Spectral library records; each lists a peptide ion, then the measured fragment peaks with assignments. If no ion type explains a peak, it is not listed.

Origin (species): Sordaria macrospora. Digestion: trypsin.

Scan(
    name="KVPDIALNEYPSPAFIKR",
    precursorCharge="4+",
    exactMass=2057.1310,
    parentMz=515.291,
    data={157.0972: (0.10, "int. PS-CO"), 175.1192: (0.06, "y1+"), 185.0919: (0.11, "int. PS"), 213.0868: (0.06, "int. PD"), 216.0978: (0.05, "int. NE-CO"), 226.0818: (0.04, "int. NE-H2O"), 228.1341: (0.04, "int. LN"), 244.0928: (0.10, "int. NE"), 305.8518: (0.03, "y8+++"), 326.1717: (0.10, "int. PDI"), 397.2076: (0.20, "int. PDIA"), 407.1560: (0.04, "int. NEY"), 409.7476: (0.08, "y7++"), 416.2971: (0.04, "y3+"), 440.2494: (0.05, "b4+"), 449.2681: (0.03, "y8-H2O++"), 510.2906: (0.05, "int. PDIAL"), 553.3350: (0.12, "b5+"), 563.3661: (0.11, "y4+"), 596.3752: (0.07, "a6+"), 607.3423: (0.04, "b6-NH3+"), 624.3711: (0.21, "b6+"), 634.4031: (0.09, "y5+"), 731.4557: (0.92, "y6+"), 737.4590: (0.06, "b7+"), 818.4880: (0.21, "y7+"), 851.4982: (0.04, "b8+"), 915.5410: (1.00, "y8+"), 980.5436: (0.09, "b9+"), 1078.6035: (0.20, "y9+"), 1189.6375: (0.05, "y10-H2O+")}
)
Probability: 99%

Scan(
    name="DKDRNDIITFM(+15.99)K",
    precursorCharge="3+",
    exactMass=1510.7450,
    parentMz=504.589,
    data={120.0806: (0.13, "imm. F"), 129.1024: (0.36, "y1-H2O+"), 130.0863: (0.07, "y1-NH3+"), 147.1129: (0.10, "y1+"), 226.1181: (0.06, "b2-H2O+"), 230.1499: (0.11, "y2-CH4SO+"), 249.1234: (0.05, "b4-H2O++"), 294.1471: (0.19, "y2+"), 315.1537: (0.08, "b5++"), 364.1540: (0.07, "b6-NH3++"), 377.2181: (0.07, "y3-CH4SO+"), 420.6978: (0.03, "b7-NH3++"), 429.2112: (0.08, "b7++"), 441.2164: (0.14, "y3+"), 478.2659: (0.30, "y4-CH4SO+"), 483.2535: (0.06, "p-CH4SO+++"), 501.2025: (0.15, "int. DRND"), 542.2642: (0.36, "y4+"), 591.3497: (0.29, "y5-CH4SO+"), 629.2999: (0.07, "b5+"), 634.8153: (0.05, "y10++"), 655.3466: (0.30, "y5+"), 726.3134: (0.04, "b6-H2O+"), 727.3058: (0.07, "b6-NH3+"), 744.3244: (1.00, "b6+"), 857.4114: (0.30, "b7+"), 970.4908: (0.06, "b8+"), 1204.6294: (0.16, "y10-CH4SO+"), 1511.7432: (0.06, "p+")}
)
Probability: 99%